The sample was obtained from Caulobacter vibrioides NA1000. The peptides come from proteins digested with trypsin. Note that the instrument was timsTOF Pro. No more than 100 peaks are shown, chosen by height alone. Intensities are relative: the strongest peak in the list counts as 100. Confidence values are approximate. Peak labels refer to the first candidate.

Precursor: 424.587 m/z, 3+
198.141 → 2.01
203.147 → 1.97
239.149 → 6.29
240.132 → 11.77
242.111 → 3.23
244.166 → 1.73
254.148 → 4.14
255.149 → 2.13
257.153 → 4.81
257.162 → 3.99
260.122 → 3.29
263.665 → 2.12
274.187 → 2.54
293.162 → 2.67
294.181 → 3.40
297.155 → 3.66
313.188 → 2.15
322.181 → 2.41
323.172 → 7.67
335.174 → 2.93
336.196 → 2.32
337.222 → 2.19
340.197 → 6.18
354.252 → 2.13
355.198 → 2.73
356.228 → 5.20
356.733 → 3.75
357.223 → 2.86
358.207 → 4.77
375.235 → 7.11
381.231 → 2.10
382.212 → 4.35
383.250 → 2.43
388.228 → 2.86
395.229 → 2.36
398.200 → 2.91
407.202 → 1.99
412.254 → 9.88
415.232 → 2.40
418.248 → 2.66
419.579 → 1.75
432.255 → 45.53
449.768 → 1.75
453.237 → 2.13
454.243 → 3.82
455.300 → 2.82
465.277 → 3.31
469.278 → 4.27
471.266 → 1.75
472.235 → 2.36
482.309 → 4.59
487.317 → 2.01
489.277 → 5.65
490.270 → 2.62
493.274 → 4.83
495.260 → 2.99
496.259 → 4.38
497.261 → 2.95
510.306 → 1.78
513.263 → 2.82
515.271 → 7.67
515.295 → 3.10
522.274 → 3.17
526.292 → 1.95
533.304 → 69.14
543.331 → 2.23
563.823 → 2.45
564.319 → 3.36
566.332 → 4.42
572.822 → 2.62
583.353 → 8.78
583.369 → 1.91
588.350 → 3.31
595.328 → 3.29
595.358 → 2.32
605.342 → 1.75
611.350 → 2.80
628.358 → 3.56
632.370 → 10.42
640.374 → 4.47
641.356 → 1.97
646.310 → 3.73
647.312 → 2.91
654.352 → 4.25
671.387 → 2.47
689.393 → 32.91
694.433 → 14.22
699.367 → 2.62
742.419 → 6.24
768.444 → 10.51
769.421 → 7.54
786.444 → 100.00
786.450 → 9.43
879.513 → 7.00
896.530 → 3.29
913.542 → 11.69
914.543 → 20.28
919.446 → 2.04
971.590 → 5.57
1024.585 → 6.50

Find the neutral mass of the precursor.
1270.739 Da, found by subtracting 1.00728 from the m/z and multiplying the difference by 3.

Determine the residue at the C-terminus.
R, arginine.

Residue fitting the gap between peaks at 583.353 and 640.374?
They sit 57.021 apart, and that matches glycine (G) (residue mass 57.021).

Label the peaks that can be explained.
y2 = 274.187, y3 = 375.235, y4 = 432.255, y5 = 533.304, y6 = 632.370, y7 = 689.393, y8 = 786.444, y9 = 914.543, b3 = 358.207, b5 = 583.353, b6 = 640.374, y2-17 = 257.162, y3-18 = 357.223, y4-17 = 415.232, y5-18 = 515.295, y7-18 = 671.387, y7-18^2 = 336.196, y8-17 = 769.421, y9-18 = 896.530, y10-18 = 1024.585, b3-18 = 340.197, b4-17 = 469.278, b5-17 = 566.332, b9-18 = 879.513, int(TGT-18) = 242.111, int(PGV) = 254.148, int(TGT) = 260.122, int(PGVT) = 355.198, int(PGVTGT) = 513.263

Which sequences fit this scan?
KTQKPGVTGTVR (prob. 98%)

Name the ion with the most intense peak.
The ion at m/z 786.444 is y8, corresponding to the last 8 residues (PGVTGTVR), charge 1+.

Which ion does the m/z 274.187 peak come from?
What appears at m/z 274.187 is y2, namely the last 2 residues (VR), charge 1+.

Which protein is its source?
TonB-dependent receptor (CCNA_00858, A0A0H3C6P3), residues 168 to 179.

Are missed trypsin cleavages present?
1, located after K1.